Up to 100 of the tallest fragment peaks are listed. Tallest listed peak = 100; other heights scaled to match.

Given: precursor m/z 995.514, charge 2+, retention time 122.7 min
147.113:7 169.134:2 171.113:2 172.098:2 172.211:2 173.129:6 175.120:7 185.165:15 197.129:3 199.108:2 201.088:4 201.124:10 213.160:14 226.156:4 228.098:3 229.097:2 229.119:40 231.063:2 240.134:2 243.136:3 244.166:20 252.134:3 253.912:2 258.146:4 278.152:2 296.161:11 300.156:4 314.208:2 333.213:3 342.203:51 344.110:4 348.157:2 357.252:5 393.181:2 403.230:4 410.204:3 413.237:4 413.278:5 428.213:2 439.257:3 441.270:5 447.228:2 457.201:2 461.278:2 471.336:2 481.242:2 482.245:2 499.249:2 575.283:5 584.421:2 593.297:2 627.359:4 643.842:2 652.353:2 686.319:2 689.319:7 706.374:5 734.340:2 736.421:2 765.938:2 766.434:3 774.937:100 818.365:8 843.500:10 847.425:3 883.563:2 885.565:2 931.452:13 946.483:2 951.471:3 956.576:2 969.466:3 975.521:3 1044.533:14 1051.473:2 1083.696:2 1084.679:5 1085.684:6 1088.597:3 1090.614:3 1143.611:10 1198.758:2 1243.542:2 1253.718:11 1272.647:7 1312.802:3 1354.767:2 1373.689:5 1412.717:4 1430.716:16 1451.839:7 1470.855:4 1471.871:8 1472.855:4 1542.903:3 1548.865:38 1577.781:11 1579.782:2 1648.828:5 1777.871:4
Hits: {"IVEAFGTEVLLENGDIDR": "secure, 99%"}
PTMs: none | Calculated mass: 1989.0055 Da | Share of listed intensity explained: 33% | Observed mass: 1989.013 Da
Peaks accounted for:
| m/z | ion |
|---|---|
| 175.120 | y_1+ |
| 403.230 | y_3+ |
| 575.283 | y_5+ |
| 689.319 | y_6+ |
| 818.365 | y_7+ |
| 931.452 | y_8+ |
| 1044.533 | y_9+ |
| 1143.611 | y_10+ |
| 1272.647 | y_11+ |
| 1373.689 | y_12+ |
| 1430.716 | y_13+ |
| 1577.781 | y_14+ |
| 1648.828 | y_15+ |
| 1777.871 | y_16+ |
| 213.160 | b_2+ |
| 342.203 | b_3+ |
| 413.237 | b_4+ |
| 847.425 | b_8+ |
| 946.483 | b_9+ |
| 1412.717 | y_13-H2O+ |
| 185.165 | a_2+ |
| 314.208 | a_3+ |
| 300.156 | VEA internal |
| 348.157 | EAF internal |
| 447.228 | VEAF internal |
Likely co-fragmented peptide: VELVPPTPAEIPTAIQSVK, charge 2, m/z 995.07; its peaks: y_1+ 147.113, b_2+ 229.119, y_3+ 333.213, b_4+ 441.270, b_7+ 736.421, y_8+ 843.500, y_9+ 956.576, y_12+ 1253.718, y_13+ 1354.767, y_15+ 1548.865

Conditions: The sample was sourced from Mus musculus. Cleaved with trypsin. Recorded with HCD fragmentation (instrument: Q Exactive Plus).